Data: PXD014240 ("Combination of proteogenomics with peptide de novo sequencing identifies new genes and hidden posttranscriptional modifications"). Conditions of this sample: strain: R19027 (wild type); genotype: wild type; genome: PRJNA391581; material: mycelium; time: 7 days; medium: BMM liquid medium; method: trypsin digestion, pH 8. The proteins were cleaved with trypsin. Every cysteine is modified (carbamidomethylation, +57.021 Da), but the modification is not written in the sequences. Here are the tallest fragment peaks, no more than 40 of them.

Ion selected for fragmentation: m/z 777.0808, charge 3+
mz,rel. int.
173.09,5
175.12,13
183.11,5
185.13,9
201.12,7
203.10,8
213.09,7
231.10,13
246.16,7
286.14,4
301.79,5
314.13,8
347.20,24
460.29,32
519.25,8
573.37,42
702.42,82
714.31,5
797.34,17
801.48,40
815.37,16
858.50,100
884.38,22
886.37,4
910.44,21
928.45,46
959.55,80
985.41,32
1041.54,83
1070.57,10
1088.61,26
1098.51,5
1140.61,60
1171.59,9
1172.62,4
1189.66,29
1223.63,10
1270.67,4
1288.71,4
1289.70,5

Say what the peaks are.
175.12 → y1
246.16 → y2
347.20 → y3
460.29 → y4
573.37 → y5
702.42 → y6
801.48 → y7
858.50 → y8
959.55 → y9
1288.71 → y12
815.37 → b7
928.45 → b8
1041.54 → b9
1140.61 → b10
1172.62 → y11-17
910.44 → b8-18
183.11 → int. VT-18
201.12 → int. VT
203.10 → int. TE-28
213.09 → int. TE-18
231.10 → int. TE
286.14 → int. GVE

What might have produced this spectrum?
TAQFEHTLLVTETGVEILTAR
Est. probability: 0.90

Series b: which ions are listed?
b7, b8, b9 and b10.

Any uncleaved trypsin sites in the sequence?
Zero missed sites.

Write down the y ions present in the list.
y1, y2, y3, y4, y5, y6, y7, y8, y9 and y12.

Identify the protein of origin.
Methionine aminopeptidase (SMACR_05865, A0A8S8ZI59), residues 341 to 361.